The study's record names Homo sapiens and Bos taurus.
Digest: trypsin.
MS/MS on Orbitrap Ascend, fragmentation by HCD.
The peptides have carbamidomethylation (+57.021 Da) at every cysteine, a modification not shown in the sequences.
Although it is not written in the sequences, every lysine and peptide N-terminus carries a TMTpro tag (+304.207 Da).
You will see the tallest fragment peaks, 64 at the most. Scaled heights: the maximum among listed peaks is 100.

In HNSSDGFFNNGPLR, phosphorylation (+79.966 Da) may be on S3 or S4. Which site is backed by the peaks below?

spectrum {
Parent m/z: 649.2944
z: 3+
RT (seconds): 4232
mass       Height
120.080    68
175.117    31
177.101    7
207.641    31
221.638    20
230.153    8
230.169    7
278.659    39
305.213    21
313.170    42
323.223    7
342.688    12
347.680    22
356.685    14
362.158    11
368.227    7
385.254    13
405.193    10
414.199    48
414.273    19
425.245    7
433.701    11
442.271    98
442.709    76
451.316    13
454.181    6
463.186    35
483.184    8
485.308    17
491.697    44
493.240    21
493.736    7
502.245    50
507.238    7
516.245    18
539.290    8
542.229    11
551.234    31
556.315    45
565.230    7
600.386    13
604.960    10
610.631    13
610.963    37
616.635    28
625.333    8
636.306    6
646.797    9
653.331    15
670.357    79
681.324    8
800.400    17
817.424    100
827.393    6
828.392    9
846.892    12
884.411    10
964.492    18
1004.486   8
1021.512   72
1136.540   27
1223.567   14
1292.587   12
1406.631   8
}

The site is S3: HNS[Phospho]SDGFFNNGPLR. Judged by b3++ at 362.158 and y11+ at 1223.567, the fit is to S3 and not to S4.

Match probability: 98%
Assignments:
120.08 imm F
175.12 y1+
221.64 b1++
278.66 b2++
305.21 cleaved tag
313.17 b3-H3PO4++
356.69 b4-H3PO4++
362.16 b3++
368.23 y3-NH3+
385.25 y3+
414.20 b5-H3PO4++
414.27 a1+
425.25 y4-NH3+
442.27 b1+
442.71 b6-H3PO4++
454.18 b5-H2O++
463.19 b5++
483.18 b6-NH3++
491.70 b6++
516.25 b7-H3PO4++
539.29 b2-NH3+
556.32 b2+
565.23 b7++
616.64 p-H3PO4+++
625.33 b3-H3PO4+
646.80 b9-H3PO4++
653.33 y6-NH3+
670.36 y6+
800.40 y7-NH3+
817.42 y7+
827.39 b5-H3PO4+
884.41 b6-H3PO4+
964.49 y8+
1004.49 y9-NH3+
1021.51 y9+
1136.54 y10+
1223.57 y11+
1292.59 b9-H3PO4+
1406.63 b10-H3PO4+